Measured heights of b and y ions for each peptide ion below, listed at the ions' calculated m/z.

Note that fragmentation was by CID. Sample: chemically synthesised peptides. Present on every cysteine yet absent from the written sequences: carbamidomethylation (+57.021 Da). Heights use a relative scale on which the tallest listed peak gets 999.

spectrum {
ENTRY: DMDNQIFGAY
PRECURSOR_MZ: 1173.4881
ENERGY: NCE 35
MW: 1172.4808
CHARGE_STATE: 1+
m/e	intensity	assignment
476.14	10	b4
570.29	30	y5
604.20	90	b5
698.35	30	y6
717.29	220	b6
812.39	30	y7
864.36	260	b7
921.38	120	b8
927.42	10	y8
992.41	999	b9
1058.46	10	y9
}

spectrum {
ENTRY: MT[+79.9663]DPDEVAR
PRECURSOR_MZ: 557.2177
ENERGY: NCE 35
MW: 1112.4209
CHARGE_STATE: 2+
m/e	intensity	assignment
175.12	110	y1
246.16	220	y2
295.15	30	y5++
313.06	200	b2
343.68	140	y6++
345.22	210	y3
401.19	80	y7++
428.09	509	b3
474.27	220	y4
491.70	160	y8++
525.14	490	b4
589.29	70	y5
640.17	110	b5
686.35	999	y6
769.21	60	b6
801.37	440	y7
868.28	90	b7
939.32	70	b8
982.39	190	y8
}

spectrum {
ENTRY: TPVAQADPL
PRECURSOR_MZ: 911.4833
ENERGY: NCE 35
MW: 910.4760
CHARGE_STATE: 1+
m/e	intensity	assignment
298.18	20	b3
369.21	40	b4
497.27	80	b5
543.28	20	y5
568.31	100	b6
614.31	60	y6
683.34	999	b7
}

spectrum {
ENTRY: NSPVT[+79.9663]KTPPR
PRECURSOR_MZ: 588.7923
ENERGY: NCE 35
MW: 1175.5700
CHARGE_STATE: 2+
m/e	intensity	assignment
175.12	30	y1
202.08	10	b2
272.17	50	y2
369.22	490	y3
390.19	10	y6++
398.20	30	b4
439.73	260	y7++
453.21	10	b8++
470.27	120	y4
488.25	350	y8++
501.74	20	b9++
531.77	629	y9++
579.22	999	b5
598.37	80	y5
707.31	40	b6
779.38	20	y6
808.36	200	b7
878.45	10	y7
975.50	40	y8
}

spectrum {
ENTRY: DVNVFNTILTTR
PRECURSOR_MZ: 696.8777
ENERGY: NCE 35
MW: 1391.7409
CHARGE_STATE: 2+
m/e	intensity	assignment
215.10	20	b2
276.17	40	y2
329.15	240	b3
352.72	20	y6++
377.21	190	y3
428.21	360	b4
483.27	20	y8++
490.30	360	y4
575.28	160	b5
589.83	360	y10++
603.38	150	y5
639.36	999	y11++
689.33	70	b6
704.43	190	y6
790.37	90	b7
818.47	300	y7
903.46	150	b8
965.54	779	y8
1016.54	150	b9
1064.61	80	y9
1117.59	50	b10
1178.65	60	y10
1218.64	20	b11
1277.72	30	y11
}